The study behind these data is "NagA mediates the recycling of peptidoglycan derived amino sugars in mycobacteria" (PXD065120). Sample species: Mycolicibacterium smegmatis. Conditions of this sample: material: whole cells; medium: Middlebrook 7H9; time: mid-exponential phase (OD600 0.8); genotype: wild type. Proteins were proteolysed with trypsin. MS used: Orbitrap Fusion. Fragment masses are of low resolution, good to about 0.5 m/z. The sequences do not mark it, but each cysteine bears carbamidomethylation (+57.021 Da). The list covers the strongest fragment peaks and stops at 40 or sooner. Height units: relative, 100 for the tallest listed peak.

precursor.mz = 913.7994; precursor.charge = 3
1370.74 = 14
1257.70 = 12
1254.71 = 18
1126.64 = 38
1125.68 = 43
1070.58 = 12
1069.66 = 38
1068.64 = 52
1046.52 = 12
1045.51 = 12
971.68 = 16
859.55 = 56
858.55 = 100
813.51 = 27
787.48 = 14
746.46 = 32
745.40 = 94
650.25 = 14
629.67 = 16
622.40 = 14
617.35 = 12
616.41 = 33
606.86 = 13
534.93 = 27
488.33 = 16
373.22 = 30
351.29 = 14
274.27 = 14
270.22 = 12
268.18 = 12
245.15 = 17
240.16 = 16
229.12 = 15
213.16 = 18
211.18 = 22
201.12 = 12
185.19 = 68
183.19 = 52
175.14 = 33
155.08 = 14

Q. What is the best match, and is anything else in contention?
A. LVGATAHYVTEDLDEGPIIEQDVVR
Reliability: near certain

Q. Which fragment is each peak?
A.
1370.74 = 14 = b13
1257.70 = 12 = b12
1254.71 = 18 = y11
1126.64 = 38 = n/a
1125.68 = 43 = y10
1070.58 = 12 = n/a
1069.66 = 38 = y9 isotope
1068.64 = 52 = y9
1046.52 = 12 = n/a
1045.51 = 12 = y18(2+)
971.68 = 16 = y8
859.55 = 56 = y7 isotope
858.55 = 100 = y7
813.51 = 27 = b8
787.48 = 14 = n/a
746.46 = 32 = y6 isotope
745.40 = 94 = y6
650.25 = 14 = n/a
629.67 = 16 = b12(2+)
622.40 = 14 = a7
617.35 = 12 = y5 isotope
616.41 = 33 = y5
606.86 = 13 = n/a
534.93 = 27 = y9(2+)
488.33 = 16 = y4
373.22 = 30 = y3
351.29 = 14 = n/a
274.27 = 14 = y2
270.22 = 12 = b3
268.18 = 12 = n/a
245.15 = 17 = n/a
240.16 = 16 = n/a
229.12 = 15 = n/a
213.16 = 18 = b2
211.18 = 22 = n/a
201.12 = 12 = n/a
185.19 = 68 = a2
183.19 = 52 = n/a
175.14 = 33 = y1
155.08 = 14 = n/a

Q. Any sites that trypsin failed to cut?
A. No, none.

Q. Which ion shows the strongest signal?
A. At m/z 858.55: y7, corresponding to the last 7 residues (IEQDVVR), charge 1+.

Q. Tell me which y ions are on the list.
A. y1, y2, y3, y4, y5, y6, y7, y8, y9, y10, y11 and y18.

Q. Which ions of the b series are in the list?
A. b2, b3, b8, b12 and b13.